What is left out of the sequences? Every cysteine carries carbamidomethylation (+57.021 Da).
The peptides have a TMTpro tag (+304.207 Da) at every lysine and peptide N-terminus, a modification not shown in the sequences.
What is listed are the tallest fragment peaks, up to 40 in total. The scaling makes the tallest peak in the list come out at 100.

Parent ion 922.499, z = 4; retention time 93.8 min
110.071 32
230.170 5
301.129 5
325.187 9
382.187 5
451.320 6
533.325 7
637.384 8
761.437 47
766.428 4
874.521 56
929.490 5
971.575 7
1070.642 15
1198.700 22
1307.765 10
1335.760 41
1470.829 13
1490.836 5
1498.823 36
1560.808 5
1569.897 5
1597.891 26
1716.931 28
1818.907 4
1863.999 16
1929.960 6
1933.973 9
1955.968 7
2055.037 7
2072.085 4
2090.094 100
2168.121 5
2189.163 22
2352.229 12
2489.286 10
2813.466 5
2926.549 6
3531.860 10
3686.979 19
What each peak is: imm(H) (110.071), int HY (301.129), int PVQ (325.187), y1 (451.320), b2 (533.325), y3 (637.384), b4 (761.437), y4 (766.428), b5 (874.521), y5 (929.490), b6 (971.575), b7 (1070.642), b8 (1198.700), a9 (1307.765), b9 (1335.760), a10 (1470.829), y7 (1490.836), b10 (1498.823), a11 (1569.897), b11 (1597.891), y9 (1716.931), y10 (1863.999), y12-H2O (2072.085), y12 (2090.094), y13 (2189.163), y14 (2352.229), y15 (2489.286), y18 (2813.466), y19 (2926.549), parent (3686.979)
Top hit: LDLDLPVQHYVPEFPEKEYEGEK, probability 99%
Monoisotopic mass: 3685.9701 Da; Cleavages seen: 16 of 22; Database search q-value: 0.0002; Protein: Serine beta-lactamase-like protein LACTB, mitochondrial (Lactb, D3ZFJ6); Position in protein: 181-203

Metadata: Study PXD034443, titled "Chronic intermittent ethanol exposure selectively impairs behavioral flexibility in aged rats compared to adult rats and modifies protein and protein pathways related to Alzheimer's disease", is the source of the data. The sample under study is from Rattus norvegicus. The sample: material: hippocampus; time: young adult (8 weeks old at start); tmt mix: ethanol gavage and water gavage rats; fraction: 1. Protein digestion was performed with trypsin. The mass spectrometer used for acquisition was Q Exactive HF.